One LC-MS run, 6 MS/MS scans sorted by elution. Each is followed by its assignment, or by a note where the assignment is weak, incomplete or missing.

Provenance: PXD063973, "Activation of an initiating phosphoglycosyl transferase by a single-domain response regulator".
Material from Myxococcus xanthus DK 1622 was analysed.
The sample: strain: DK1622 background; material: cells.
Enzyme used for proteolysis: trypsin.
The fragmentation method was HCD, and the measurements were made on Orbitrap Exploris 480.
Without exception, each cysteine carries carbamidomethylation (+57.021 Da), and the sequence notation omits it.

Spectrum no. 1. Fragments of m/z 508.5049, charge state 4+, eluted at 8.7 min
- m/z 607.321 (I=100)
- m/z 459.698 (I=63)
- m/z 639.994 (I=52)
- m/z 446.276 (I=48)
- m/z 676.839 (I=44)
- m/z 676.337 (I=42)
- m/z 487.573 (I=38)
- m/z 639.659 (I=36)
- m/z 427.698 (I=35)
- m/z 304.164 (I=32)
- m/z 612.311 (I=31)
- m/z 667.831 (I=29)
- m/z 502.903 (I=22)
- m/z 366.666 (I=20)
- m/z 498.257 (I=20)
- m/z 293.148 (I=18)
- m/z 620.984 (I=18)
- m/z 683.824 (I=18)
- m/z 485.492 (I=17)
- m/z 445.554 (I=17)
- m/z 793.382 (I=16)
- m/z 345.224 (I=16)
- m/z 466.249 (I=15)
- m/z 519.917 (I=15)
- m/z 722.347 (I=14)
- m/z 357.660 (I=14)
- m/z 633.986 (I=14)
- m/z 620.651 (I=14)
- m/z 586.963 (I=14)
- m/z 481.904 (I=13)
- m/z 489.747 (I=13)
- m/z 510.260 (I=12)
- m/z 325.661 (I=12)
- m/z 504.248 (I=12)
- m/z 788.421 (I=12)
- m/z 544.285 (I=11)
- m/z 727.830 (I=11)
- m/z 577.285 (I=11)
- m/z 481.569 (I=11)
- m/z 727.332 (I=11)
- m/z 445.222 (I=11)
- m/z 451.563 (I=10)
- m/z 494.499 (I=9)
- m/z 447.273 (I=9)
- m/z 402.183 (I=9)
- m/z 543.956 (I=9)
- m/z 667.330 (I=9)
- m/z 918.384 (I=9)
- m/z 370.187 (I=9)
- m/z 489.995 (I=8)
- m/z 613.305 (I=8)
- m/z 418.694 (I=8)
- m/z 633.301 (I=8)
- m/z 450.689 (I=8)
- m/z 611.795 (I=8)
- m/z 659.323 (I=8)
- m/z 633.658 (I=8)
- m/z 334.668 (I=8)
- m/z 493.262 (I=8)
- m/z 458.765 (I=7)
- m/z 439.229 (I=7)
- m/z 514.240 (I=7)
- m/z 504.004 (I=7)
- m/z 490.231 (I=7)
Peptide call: GGGTEQREYHKNEVTIGR
Estimated probability: 70%
Next best: -
Peaks accounted for: 345.224 (y3); 446.276 (y4); 458.765 (y8++); 504.004 (prec-H2O++++); 504.248 (prec-NH3++++); 543.956 (y13+++); 586.963 (y14+++); 620.651 (y15+++); 620.984 (y15+++ iso1); 639.659 (y16+++); 639.994 (y16+++ iso1); 788.421 (y7); 793.382 (b14++)
Likely co-fragmented peptide: FRGHSM[Oxidation]ADPATYR, charge 3, m/z 508.91; its peaks: 439.229 (y3); 498.257 (b4); 607.321 (y5); 722.347 (y6)

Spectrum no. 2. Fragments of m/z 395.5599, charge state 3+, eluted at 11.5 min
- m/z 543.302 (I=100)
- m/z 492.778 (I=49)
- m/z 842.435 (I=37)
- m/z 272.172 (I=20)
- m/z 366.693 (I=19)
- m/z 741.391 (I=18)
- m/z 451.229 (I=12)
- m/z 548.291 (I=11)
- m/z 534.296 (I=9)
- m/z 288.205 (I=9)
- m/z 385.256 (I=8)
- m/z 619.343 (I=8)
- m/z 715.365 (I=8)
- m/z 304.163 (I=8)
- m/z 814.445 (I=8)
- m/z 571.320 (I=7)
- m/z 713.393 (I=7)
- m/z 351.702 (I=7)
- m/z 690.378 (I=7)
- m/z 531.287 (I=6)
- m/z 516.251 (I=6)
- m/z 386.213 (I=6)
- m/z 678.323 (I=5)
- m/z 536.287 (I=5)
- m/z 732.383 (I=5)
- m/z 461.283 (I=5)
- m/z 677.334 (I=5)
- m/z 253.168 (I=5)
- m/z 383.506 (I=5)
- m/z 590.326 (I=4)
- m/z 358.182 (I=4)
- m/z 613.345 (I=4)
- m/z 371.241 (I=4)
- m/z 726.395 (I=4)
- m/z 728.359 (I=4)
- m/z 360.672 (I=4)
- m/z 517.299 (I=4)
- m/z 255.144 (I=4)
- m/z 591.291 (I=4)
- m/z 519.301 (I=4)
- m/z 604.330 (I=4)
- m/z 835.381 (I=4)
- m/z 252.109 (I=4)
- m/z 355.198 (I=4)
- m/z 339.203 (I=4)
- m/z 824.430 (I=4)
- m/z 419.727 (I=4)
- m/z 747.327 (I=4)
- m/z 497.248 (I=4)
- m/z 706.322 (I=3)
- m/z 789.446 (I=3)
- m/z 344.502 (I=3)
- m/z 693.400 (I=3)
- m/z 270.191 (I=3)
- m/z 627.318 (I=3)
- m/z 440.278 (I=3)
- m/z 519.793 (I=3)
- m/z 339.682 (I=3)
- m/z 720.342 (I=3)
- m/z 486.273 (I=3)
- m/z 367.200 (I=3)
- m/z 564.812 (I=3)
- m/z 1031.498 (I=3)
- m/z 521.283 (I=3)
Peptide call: VTLRPSGTEPK
Estimated probability: 60%
Next best: -
Peaks accounted for: 355.198 (y3-H2O); 358.182 (y7++); 371.241 (internal TLR); 492.778 (y9++); 519.793 (b10++); 531.287 (y5); 534.296 (y10-H2O++); 543.302 (y10++); 693.400 (b7-H2O); 715.365 (y7)

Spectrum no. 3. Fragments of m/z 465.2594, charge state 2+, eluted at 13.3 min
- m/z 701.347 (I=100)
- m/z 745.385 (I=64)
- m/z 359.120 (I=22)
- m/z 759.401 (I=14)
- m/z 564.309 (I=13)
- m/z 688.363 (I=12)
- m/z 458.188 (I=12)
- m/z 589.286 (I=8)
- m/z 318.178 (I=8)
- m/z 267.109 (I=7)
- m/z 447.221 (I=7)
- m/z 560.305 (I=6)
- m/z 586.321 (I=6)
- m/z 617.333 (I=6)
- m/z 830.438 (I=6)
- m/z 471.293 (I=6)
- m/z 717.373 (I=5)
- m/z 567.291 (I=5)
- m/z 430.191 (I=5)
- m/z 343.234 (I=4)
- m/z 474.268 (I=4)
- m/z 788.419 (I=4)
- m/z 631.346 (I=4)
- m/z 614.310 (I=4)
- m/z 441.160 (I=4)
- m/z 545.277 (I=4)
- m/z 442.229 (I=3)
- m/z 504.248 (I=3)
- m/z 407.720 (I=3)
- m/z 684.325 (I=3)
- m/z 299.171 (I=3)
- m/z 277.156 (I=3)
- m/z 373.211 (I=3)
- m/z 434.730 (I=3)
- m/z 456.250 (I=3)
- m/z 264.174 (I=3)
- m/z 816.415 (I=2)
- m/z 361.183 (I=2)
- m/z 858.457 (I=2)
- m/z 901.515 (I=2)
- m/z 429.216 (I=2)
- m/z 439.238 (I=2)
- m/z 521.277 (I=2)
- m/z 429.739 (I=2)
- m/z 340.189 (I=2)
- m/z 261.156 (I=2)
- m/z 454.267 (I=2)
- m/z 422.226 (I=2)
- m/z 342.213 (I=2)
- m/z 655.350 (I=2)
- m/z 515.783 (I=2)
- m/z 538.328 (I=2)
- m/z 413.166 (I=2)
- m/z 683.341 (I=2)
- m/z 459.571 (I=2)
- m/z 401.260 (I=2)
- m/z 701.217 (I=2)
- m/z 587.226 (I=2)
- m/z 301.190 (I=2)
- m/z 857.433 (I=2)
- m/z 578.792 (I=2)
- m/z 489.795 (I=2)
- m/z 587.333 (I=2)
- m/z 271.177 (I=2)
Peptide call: ALGGAIEGGGK
Estimated probability: 90%
Next best: -
Peaks accounted for: 261.156 (y3); 271.177 (a4); 299.171 (b4); 318.178 (y4); 429.739 (y10++); 430.191 (y5-NH3); 447.221 (y5); 456.250 (prec-H2O++); 560.305 (y6); 614.310 (y7-NH3); 631.346 (y7); 688.363 (y8); 745.385 (y9)
Likely co-fragmented peptide: DLNDQVPK, charge 2, m/z 464.74; its peaks: 343.234 (y3); 458.188 (b4); 471.293 (y4); 586.321 (y5)

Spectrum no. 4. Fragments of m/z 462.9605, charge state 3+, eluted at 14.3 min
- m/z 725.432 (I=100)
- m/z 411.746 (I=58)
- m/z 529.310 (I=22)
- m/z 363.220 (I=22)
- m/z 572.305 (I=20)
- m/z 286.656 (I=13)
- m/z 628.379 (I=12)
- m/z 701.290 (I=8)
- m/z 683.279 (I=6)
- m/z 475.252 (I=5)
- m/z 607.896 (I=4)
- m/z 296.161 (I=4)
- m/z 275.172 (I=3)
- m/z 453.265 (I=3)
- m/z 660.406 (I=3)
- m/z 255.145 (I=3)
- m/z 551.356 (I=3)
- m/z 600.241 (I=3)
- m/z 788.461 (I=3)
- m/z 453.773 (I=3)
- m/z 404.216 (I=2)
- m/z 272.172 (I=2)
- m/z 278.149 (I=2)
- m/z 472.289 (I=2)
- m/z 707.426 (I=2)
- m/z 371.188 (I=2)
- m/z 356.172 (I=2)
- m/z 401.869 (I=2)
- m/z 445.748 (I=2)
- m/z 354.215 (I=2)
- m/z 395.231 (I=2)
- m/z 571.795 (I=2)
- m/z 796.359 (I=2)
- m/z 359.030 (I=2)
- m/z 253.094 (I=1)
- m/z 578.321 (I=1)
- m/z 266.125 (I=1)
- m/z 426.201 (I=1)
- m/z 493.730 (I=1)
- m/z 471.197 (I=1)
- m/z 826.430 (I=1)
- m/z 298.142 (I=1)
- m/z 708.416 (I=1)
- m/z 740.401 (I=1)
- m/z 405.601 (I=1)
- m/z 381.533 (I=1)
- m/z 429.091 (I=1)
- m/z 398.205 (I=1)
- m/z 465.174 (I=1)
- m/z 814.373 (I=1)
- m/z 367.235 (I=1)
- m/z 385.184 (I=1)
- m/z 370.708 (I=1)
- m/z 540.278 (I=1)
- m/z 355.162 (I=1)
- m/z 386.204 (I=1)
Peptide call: none found
A peptide near this m/z would explain some peaks: AFHDETLPAEGAK, charge 3, m/z 462.56; its peaks: 275.172 (y3); 356.172 (b3); 404.216 (y4); 471.197 (b4); 475.252 (y5); 572.305 (y6); 600.241 (b5); 701.290 (b6); 814.373 (b7)

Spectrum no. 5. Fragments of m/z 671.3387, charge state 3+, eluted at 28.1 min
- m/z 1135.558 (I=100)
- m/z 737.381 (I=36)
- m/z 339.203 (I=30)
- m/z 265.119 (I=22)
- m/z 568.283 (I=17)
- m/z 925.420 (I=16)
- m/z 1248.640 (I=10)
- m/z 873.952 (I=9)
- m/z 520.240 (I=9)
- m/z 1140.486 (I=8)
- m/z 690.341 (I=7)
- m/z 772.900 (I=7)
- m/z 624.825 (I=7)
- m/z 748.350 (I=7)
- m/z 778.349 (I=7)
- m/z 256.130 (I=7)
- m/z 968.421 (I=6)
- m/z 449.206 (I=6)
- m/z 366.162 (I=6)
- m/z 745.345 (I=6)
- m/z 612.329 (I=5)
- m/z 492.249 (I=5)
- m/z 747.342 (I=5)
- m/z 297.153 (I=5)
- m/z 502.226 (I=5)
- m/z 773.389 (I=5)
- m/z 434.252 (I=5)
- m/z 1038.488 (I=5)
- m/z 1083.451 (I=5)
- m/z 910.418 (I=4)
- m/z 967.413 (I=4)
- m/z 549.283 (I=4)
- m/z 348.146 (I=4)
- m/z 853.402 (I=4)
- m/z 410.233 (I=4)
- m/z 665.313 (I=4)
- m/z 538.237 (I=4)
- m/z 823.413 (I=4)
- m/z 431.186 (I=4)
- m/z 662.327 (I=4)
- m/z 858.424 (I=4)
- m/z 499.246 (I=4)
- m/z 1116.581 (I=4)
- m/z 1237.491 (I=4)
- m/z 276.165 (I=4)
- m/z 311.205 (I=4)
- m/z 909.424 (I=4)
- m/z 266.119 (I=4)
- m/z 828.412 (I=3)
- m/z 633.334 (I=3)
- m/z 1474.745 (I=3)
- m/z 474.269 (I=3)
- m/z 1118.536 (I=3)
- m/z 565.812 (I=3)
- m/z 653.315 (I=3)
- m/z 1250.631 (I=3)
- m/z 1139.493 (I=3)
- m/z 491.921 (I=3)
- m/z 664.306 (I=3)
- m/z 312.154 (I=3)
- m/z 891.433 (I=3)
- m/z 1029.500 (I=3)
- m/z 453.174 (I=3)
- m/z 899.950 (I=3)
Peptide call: no peptide assigned
A peptide near this m/z would explain some peaks: TYTTAPQIPIFNDDMKR, charge 3, m/z 671.00; its peaks: 265.119 (b2); 434.252 (y3); 549.283 (y4); 664.306 (y5); 778.349 (y6); 925.420 (y7); 1135.558 (y9); 1248.640 (y10)

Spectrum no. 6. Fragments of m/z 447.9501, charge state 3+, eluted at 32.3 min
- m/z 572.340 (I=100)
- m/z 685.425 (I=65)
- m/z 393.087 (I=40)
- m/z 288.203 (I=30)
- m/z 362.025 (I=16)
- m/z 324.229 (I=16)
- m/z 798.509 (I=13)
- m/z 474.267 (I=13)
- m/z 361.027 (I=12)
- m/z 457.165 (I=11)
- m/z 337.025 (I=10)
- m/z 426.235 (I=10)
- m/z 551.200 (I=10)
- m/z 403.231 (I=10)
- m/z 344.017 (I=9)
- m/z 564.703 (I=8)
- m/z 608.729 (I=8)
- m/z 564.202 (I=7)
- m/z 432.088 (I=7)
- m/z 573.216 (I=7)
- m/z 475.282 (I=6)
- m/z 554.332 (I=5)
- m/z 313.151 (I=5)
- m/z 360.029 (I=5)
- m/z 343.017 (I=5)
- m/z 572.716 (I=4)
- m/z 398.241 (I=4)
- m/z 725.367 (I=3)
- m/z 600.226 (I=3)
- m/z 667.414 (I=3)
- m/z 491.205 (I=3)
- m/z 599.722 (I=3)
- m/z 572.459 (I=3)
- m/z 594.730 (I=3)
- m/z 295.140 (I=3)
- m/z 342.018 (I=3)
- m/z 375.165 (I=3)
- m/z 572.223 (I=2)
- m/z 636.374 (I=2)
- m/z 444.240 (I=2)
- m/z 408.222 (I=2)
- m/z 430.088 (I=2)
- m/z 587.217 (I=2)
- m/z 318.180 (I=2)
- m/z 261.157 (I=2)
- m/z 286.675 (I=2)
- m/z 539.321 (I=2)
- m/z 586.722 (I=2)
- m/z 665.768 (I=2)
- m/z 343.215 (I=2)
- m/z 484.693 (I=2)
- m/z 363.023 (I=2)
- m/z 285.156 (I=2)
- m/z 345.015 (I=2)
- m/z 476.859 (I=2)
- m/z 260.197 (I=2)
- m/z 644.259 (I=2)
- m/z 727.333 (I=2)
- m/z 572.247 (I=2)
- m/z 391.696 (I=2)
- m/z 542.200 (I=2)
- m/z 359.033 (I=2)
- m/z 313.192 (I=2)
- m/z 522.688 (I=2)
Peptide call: none found